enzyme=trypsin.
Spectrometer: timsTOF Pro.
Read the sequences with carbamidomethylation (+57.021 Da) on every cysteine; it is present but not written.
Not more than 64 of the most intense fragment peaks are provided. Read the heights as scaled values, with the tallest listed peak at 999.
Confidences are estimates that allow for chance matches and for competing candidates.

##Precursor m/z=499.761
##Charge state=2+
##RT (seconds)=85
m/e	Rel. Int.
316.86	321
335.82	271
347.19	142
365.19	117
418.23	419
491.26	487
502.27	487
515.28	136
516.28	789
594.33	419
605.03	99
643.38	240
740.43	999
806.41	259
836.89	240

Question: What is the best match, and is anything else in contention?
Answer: EEPKPAEAK (99%)

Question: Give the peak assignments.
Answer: 740.43: y7 | 418.23: y4 | 594.33: internal PKPAEA | 643.38: y6 | 347.19: y3 | 515.28: y5

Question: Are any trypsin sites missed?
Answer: None were missed.

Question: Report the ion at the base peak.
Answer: Peak at m/z 740.43, assigned y7: the last 7 residues (PKPAEAK), charge 1+.

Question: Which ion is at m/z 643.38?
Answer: The annotation at m/z 643.38 is y6, which stands for the last 6 residues (KPAEAK), charge 1+.